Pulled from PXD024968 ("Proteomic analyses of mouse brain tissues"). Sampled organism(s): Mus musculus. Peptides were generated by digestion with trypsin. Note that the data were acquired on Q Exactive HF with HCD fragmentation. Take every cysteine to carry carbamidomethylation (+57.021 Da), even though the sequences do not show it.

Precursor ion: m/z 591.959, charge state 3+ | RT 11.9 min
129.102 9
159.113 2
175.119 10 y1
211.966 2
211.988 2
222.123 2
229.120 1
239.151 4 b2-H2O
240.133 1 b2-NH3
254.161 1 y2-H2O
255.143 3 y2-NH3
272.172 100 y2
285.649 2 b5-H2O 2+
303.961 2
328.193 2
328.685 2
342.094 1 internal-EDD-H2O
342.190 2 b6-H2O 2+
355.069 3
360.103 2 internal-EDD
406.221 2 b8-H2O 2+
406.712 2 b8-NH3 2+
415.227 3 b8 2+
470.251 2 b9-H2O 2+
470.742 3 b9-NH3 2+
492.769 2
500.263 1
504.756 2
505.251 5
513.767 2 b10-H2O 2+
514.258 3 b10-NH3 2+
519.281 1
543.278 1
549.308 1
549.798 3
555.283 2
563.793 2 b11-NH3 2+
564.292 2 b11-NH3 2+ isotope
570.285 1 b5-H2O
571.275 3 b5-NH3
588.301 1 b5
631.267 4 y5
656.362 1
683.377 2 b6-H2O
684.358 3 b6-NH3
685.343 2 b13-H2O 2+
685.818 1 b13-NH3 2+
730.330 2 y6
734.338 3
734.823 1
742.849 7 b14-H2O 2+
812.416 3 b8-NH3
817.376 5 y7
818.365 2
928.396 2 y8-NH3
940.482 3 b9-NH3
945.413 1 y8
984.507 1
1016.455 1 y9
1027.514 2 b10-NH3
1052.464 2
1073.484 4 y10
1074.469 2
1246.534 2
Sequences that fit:
#1 QKGHHIGAQSVEDDPR (99%)
Modifications: none
Elemental formula: C73H116N26O26
Monoisotopic mass: 1772.8554 Da
Share of listed intensity explained: 77%
Bonds covered: 9 of 15
Protein match: Nebulin (Neb, A0A571BF58)
Residues: 4011-4026
Organism: Mus musculus
Stretches of unproven order: Q1-H5, E12-D14